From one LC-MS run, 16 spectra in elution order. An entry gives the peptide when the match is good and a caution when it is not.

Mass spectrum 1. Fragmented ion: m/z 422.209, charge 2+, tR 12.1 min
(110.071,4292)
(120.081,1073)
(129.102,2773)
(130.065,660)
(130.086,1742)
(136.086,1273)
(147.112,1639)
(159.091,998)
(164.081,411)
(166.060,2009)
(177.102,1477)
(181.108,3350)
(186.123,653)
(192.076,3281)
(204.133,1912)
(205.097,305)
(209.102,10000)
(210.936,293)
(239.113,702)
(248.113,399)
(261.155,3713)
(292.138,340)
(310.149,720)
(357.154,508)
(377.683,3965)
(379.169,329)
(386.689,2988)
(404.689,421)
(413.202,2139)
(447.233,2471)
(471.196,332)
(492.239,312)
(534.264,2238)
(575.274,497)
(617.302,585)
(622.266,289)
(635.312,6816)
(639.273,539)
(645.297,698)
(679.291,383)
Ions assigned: 147.112 (y1); 204.133 (y2); 261.155 (y3); 447.233 (y4); 534.264 (y5); 635.312 (y6); 386.689 (y7++); 209.102 (b2); 310.149 (b3); 129.102 (y1-H2O); 130.086 (y1-NH3); 186.123 (y2-H2O); 617.302 (y6-H2O); 377.683 (y7-H2O++); 379.169 (b4-H2O); 622.266 (b6-H2O); 679.291 (b7-H2O); 181.108 (a2); 413.202 (p-H2O++); 239.113 (int. HT); 110.071 (immonium H); 159.091 (immonium W)
Proposed peptide: AHTSWGGK
P(correct): 0.99
Modifications: none
Cleavage: one end was not made by the enzyme

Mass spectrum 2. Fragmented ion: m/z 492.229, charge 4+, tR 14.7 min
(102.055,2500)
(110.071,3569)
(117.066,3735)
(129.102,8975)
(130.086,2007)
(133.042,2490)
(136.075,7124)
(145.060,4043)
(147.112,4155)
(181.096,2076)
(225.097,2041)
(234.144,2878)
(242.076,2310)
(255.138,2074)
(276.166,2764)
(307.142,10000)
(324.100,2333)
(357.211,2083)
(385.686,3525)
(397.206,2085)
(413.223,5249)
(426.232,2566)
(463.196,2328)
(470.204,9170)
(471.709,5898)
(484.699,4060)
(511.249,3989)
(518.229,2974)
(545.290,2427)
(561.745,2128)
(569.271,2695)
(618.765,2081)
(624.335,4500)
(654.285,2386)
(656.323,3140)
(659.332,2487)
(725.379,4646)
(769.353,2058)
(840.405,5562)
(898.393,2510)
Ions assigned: 147.112 (y1); 307.142 (y2); 470.204 (y3); 569.271 (y4); 769.353 (y6); 898.393 (y7); 518.229 (y8++); 561.745 (y9++); 618.765 (y10++); 654.285 (y11++); 357.211 (b3); 545.290 (b5); 659.332 (b6); 129.102 (y1-H2O); 130.086 (y1-NH3); 426.232 (b4-H2O); 225.097 (int. SH); 324.100 (int. YC(+57.02)); 102.055 (immonium E); 110.071 (immonium H); 133.042 (immonium C(cam)); 136.075 (immonium Y)
Proposed peptide: KLDSTNANSHEGE(+14.02)VYC(+57.02)K
P(correct): 0.85
Other contenders: none of these (confidence 0.15)
Modifications: methylation on E13 and carbamidomethylation on C16

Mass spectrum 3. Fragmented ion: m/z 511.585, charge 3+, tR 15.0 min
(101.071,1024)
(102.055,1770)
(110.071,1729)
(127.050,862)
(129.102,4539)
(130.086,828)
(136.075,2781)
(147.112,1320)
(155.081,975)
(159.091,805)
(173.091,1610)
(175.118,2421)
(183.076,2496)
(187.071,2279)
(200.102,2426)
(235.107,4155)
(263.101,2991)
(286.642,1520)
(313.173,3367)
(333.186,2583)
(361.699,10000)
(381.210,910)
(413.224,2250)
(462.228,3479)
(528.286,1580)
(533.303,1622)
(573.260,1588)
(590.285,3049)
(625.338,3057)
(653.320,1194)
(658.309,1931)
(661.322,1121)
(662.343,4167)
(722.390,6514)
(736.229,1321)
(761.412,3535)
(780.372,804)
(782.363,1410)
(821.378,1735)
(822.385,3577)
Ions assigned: 175.118 (y1); 333.186 (y3); 462.228 (y4); 590.285 (y5); 661.322 (y6); 573.260 (y5-NH3); 286.642 (y5-H2O++); 183.076 (b2-H2O); 653.320 (b6-H2O); 782.363 (b7-H2O); 102.055 (a1); 173.091 (a2); 101.071 (immonium Q)
Proposed peptide: EANDKLEAAQEASR isolated at M+1
P(correct): 0.90
Modifications: none

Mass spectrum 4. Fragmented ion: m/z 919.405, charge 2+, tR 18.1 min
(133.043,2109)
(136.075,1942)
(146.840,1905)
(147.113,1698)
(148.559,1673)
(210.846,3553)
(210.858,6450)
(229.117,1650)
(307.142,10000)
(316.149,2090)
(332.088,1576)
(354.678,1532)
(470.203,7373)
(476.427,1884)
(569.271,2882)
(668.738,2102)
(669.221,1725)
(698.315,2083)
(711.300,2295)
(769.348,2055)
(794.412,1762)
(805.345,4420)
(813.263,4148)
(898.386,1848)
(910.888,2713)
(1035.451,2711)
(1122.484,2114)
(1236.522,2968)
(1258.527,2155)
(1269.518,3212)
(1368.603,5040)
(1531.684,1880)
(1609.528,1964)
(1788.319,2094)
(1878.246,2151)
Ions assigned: 147.113 (y1); 307.142 (y2); 470.203 (y3); 569.271 (y4); 769.348 (y6); 898.386 (y7); 1035.451 (y8); 1122.484 (y9); 1236.522 (y10); 711.300 (y12++); 805.345 (y14++); 229.117 (b2); 316.149 (b3); 1269.518 (b12); 1368.603 (b13); 698.315 (b7-H2O); 910.888 (p-NH3++); 133.043 (immonium C(cam)); 136.075 (immonium Y)
Proposed peptide: LDSTNANSHEGE(+14.02)VYC(+57.02)K
P(correct): 0.80
Other contenders: LDSTNANSHE(+14.02)GEVYC(+57.02)K (confidence 0.05); none of these (confidence 0.15)
Positional isomers that this scan does not fully resolve.

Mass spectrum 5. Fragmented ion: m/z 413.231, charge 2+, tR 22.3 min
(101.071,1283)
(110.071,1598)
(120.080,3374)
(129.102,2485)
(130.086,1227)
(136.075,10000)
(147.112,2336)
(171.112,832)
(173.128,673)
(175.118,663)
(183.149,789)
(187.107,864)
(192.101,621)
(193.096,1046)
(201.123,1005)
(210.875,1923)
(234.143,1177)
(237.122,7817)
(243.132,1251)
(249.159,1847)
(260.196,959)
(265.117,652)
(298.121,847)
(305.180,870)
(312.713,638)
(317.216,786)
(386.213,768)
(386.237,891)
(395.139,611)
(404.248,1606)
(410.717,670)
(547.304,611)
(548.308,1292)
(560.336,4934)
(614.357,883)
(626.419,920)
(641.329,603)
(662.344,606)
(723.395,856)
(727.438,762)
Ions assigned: 147.112 (y1); 260.196 (y2); 317.216 (y3); 404.248 (y4); 560.336 (y6); 723.395 (y7); 265.117 (b2); 129.102 (y1-H2O); 130.086 (y1-NH3); 386.237 (y4-H2O); 237.122 (a2); 171.112 (int. GL); 187.107 (int. VS); 136.075 (immonium Y)
Proposed peptide: TYGVSGLK isolated at M+1
P(correct): 0.99
Modifications: none

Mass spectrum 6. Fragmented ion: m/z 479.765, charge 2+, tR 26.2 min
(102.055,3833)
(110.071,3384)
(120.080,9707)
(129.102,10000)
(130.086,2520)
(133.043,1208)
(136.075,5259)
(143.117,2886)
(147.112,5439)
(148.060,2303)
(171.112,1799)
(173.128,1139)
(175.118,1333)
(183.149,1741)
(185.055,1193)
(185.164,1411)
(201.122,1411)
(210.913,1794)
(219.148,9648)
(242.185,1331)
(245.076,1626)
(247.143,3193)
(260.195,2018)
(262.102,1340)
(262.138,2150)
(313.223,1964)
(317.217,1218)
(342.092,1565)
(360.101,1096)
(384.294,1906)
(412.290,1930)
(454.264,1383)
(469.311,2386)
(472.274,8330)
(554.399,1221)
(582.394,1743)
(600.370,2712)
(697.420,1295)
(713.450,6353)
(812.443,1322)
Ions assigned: 148.060 (y1); 262.102 (y2); 242.185 (b2); 313.223 (b3); 412.290 (b4); 469.311 (b5); 582.394 (b6); 697.420 (b7); 245.076 (y2-NH3); 360.101 (y3-NH3); 384.294 (a4); 554.399 (a6); 102.055 (immonium E)
Proposed peptide: KIAVGIDNE
P(correct): 0.90
Modifications: none
Cleavage: one end was not made by the enzyme

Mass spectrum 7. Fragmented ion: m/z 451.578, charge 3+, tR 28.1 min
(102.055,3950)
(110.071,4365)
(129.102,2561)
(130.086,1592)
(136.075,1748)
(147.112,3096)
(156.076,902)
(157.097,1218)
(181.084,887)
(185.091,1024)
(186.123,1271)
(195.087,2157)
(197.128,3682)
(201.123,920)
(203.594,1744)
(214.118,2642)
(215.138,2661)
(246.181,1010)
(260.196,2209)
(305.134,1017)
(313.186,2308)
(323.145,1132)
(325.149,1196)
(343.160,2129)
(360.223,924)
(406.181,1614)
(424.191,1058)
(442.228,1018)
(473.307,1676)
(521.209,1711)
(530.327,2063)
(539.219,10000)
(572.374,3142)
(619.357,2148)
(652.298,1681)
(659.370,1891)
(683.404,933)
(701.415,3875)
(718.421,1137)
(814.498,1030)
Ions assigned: -
Proposed peptide: no reliable match

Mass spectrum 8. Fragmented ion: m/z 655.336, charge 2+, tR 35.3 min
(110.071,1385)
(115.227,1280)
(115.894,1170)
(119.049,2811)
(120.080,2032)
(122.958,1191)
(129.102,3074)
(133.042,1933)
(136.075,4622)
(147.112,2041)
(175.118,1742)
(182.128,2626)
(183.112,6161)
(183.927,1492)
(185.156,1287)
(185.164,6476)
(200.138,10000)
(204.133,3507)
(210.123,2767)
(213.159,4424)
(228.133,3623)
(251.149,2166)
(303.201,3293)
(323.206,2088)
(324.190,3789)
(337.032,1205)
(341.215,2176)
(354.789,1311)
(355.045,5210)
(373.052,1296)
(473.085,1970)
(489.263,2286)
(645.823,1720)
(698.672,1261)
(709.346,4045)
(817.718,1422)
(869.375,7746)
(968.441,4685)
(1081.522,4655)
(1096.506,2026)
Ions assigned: 147.112 (y1); 204.133 (y2); 303.201 (y3); 489.263 (y5); 709.346 (y7); 869.375 (y8); 968.441 (y9); 1081.522 (y10); 228.133 (b2); 341.215 (b3); 129.102 (y1-H2O); 210.123 (b2-H2O); 323.206 (b3-H2O); 324.190 (b3-NH3); 200.138 (a2); 645.823 (p-H2O++); 185.164 (int. VL-CO); 213.159 (int. VL); 133.042 (immonium C(cam)); 136.075 (immonium Y)
Proposed peptide: QVLVC(+57.02)GYGEVGK isolated at M+1
P(correct): 0.99
Modifications: carbamidomethylation on C5

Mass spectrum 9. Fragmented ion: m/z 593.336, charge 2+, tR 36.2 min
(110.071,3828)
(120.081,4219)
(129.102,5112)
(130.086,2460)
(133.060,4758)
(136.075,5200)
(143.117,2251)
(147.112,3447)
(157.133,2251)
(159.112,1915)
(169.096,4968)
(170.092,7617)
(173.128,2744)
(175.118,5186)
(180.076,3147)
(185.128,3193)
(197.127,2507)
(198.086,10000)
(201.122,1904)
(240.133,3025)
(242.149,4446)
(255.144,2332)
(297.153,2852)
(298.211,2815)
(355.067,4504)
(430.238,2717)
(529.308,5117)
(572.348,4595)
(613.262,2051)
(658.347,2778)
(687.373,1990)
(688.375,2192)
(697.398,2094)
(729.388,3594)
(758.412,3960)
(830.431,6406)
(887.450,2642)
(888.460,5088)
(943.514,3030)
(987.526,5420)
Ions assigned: 175.118 (y1); 430.238 (y4); 658.347 (y6); 729.388 (y7); 830.431 (y8); 943.514 (y9); 242.149 (b3); 255.144 (y2-NH3)
Proposed peptide: AAVITAIDSAPR isolated at M+1
P(correct): 0.99
Modifications: none

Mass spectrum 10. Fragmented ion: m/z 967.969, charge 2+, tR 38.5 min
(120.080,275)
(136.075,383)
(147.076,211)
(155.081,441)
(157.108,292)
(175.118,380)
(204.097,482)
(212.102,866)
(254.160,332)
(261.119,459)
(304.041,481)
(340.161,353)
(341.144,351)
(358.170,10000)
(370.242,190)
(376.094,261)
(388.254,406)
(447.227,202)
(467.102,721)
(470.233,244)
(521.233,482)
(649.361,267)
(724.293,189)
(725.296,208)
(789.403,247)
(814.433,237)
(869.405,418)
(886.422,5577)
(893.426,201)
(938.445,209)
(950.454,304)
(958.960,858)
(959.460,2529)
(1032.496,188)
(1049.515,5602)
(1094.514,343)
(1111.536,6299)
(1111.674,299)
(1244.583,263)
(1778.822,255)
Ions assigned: -
Proposed peptide: no peptide assigned

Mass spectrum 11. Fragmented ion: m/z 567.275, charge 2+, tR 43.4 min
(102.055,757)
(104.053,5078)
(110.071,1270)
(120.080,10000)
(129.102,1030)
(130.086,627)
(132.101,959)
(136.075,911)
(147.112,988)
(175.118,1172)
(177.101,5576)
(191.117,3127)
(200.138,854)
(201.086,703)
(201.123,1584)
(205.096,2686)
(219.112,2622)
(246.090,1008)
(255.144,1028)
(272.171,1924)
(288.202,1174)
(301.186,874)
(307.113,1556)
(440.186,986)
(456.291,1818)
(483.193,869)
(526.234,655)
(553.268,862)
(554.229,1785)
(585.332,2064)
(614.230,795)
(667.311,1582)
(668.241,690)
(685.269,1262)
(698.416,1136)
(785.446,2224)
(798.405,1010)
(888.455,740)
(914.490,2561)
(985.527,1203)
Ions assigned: 132.101 (y1); 798.405 (y8); 205.096 (b2); 177.101 (a2); 104.053 (immonium M); 110.071 (immonium H); 120.080 (immonium F)
Proposed peptide: GFMNSSGHAIL
P(correct): 0.40
Other contenders: none of these (confidence 0.60)

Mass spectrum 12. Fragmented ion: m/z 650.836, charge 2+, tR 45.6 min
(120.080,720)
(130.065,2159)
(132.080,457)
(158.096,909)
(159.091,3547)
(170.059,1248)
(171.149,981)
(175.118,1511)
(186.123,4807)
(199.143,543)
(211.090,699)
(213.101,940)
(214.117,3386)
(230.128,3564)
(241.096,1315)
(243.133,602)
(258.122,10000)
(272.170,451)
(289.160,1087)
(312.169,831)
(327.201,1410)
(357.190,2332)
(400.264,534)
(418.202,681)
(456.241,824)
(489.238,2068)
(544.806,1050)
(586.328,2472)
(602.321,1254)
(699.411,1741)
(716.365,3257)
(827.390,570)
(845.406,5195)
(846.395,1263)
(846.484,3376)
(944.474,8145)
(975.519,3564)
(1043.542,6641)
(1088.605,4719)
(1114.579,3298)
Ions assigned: -
Proposed peptide: unidentified

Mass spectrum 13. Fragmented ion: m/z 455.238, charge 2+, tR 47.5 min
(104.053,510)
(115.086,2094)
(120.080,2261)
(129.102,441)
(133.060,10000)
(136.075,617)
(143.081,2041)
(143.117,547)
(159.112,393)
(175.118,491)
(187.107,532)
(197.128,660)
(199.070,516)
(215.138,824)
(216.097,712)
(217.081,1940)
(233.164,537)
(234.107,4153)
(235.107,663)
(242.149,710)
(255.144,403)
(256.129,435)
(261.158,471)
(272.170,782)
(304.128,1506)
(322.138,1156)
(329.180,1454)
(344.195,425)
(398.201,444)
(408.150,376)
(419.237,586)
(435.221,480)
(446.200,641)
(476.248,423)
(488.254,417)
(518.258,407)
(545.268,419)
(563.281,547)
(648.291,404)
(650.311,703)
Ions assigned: 133.060 (y1); 234.107 (y2); 143.081 (b2); 242.149 (b3); 329.180 (b4); 563.281 (b6); 216.097 (y2-H2O); 217.081 (y2-NH3); 476.248 (y4-H2O); 650.311 (y6-H2O); 398.201 (b5-H2O); 545.268 (b6-H2O); 115.086 (a2); 159.112 (int. VS-CO); 187.107 (int. VS); 197.128 (int. LT-H2O); 215.138 (int. LT); 233.164 (int. FL-CO); 235.107 (int. SF); 261.158 (int. FL); 304.128 (int. SSF-H2O); 322.138 (int. SSF); 435.221 (int. SSFL); 120.080 (immonium F)
Proposed peptide: AAVSSFLTN
P(correct): 0.99
Modifications: none
Cleavage: one end was not made by the enzyme

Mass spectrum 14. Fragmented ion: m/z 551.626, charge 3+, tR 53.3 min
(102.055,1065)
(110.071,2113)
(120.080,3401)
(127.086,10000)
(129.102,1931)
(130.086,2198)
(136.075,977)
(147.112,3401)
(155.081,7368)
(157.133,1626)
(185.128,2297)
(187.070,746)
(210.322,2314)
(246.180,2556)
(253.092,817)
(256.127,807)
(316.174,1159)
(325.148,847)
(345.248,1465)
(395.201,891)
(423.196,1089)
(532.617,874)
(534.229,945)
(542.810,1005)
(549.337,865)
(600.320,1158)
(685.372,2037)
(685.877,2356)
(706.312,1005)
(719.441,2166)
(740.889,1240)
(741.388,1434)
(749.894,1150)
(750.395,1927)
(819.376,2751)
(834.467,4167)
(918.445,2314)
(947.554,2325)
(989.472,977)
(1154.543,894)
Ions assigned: 147.112 (y1); 246.180 (y2); 345.248 (y3); 549.337 (y5); 719.441 (y7); 834.467 (y8); 947.554 (y9); 542.810 (y10++); 600.320 (y11++); 685.372 (y13++); 749.894 (y14++); 532.617 (y15+++); 155.081 (b2); 706.312 (b7); 129.102 (y1-H2O); 130.086 (y1-NH3); 740.889 (y14-H2O++); 741.388 (y14-NH3++); 127.086 (a2); 256.127 (a3); 187.070 (int. Q(+0.98)G); 253.092 (int. DH); 423.196 (int. GIDH); 110.071 (immonium H); 120.080 (immonium F); 685.877 (y13++ 13C); 750.395 (y14++ 13C)
Proposed peptide: GPQ(+0.98)GIDHLDGIGFVVK
P(correct): 0.98
Modifications: deamidation on Q3

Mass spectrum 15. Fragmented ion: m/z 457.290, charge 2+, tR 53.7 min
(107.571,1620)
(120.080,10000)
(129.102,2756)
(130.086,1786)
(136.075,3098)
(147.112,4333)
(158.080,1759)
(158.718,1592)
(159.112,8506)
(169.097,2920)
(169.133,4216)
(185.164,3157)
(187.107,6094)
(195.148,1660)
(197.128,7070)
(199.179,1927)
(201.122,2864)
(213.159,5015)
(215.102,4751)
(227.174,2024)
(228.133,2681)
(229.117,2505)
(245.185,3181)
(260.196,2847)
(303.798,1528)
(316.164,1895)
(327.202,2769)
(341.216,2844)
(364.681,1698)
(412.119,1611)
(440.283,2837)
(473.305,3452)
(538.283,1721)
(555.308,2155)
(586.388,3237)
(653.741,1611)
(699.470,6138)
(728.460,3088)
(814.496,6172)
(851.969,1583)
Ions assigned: 147.112 (y1); 260.196 (y2); 473.305 (y4); 586.388 (y5); 699.470 (y6); 814.496 (y7); 215.102 (b2); 555.308 (b5); 129.102 (y1-H2O); 130.086 (y1-NH3); 538.283 (b5-NH3); 187.107 (a2); 327.202 (int. LNV); 341.216 (int. ILN); 440.283 (int. ILNV)
Proposed peptide: VDILNVIK
P(correct): 0.90
Other contenders: VDLNILVK (confidence 0.10)
More than one sequence is compatible with the scan.
Modifications: none

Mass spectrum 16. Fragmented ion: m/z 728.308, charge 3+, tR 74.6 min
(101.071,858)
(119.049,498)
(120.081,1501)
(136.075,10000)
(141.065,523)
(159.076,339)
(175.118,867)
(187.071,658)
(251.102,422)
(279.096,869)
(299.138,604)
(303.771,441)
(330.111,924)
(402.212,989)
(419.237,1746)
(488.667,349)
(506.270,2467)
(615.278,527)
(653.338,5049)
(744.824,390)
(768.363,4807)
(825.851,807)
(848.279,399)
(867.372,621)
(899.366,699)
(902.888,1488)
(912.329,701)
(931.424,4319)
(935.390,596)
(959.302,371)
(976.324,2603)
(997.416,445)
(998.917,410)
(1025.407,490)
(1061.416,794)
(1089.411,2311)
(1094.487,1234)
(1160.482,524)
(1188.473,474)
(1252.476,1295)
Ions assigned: 175.118 (y1); 419.237 (y3); 506.270 (y4); 653.338 (y5); 768.363 (y6); 931.424 (y7); 1094.487 (y8); 825.851 (y12++); 899.366 (y13++); 998.917 (y15++); 187.071 (b2); 976.324 (b8); 1089.411 (b9); 1252.476 (b10); 402.212 (y3-NH3); 867.372 (y13-CH4SO++); 912.329 (b8-CH4SO); 959.302 (b8-NH3); 1025.407 (b9-CH4SO); 1188.473 (b10-CH4SO); 159.076 (a2); 1061.416 (a9); 251.102 (int. YD-CO); 279.096 (int. YD); 101.071 (immonium Q); 120.081 (immonium F); 136.075 (immonium Y)
Proposed peptide: ADQAM(+15.99)YEELYYDFSPFR, carrying a sodium ion in place of a proton (+21.982 Da) at an undetermined site
P(correct): 0.90

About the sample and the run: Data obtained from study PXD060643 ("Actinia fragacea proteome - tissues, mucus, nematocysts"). The sample was taken from Actinia fragacea. Enzyme used for proteolysis: trypsin. Measured on Q Exactive HF.